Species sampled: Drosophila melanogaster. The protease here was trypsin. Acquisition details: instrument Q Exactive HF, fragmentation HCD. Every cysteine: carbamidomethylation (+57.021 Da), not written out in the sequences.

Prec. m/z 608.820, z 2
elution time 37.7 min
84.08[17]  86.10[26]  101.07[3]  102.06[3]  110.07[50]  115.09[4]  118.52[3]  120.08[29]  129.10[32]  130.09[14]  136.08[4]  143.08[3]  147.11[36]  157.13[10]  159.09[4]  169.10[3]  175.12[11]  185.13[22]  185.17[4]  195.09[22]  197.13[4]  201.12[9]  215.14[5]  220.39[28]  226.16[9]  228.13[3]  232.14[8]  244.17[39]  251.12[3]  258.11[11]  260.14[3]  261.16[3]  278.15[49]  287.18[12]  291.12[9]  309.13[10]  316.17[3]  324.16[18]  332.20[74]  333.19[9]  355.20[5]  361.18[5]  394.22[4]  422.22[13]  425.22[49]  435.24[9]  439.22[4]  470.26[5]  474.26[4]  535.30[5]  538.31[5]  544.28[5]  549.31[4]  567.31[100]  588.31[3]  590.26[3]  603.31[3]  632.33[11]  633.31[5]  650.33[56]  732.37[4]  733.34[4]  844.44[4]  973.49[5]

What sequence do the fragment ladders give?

The neutral mass calculated from the precursor m/z 608.820 and charge 2+ is 1215.625 Da.

Start at 19.018 (water plus a proton) and follow the y series from the C-terminus:
y1 147.11: +128.09 = K
y2 244.17: +97.06 = P
y4 470.26: +226.09 = a gap consistent with E + P
y5 567.31: +97.05 = P
What is left from the last y ion to MH+: 649.32 = unidentified residues

b series, N-terminal residue first, counted from a proton (1.007):
b2 195.09: +194.08 = a gap consistent with G + H
b3 309.13: +114.04 = N
b4 422.22: +113.09 = L/I
b5 535.30: +113.08 = L/I
b6 650.33: +115.03 = D

Sequence with mass gaps: <194.08>NLLDP<226.09>PK. Each L may be isoleucine.

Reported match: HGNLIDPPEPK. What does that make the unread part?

- HG: calculated 194.080, observed 194.08
- PE: calculated 226.095, observed 226.09
The whole peptide comes to 1215.625 Da, against 1215.625 measured.

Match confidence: 99%
Annotated peaks: 84.08 immonium K-NH3, 86.10 immonium L/I, 102.06 immonium E, 110.07 immonium H, 129.10 y1-H2O, 130.09 y1-NH3, 147.11 y1, 195.09 b2, 226.16 y2-H2O, 228.13 internal NL, 244.17 y2, 291.12 b3-H2O, 309.13 b3, 324.16 internal PPE, 355.20 y3-H2O, 394.22 a4, 422.22 b4, 470.26 y4, 535.30 b5, 549.31 y5-H2O, 567.31 y5, 650.33 b6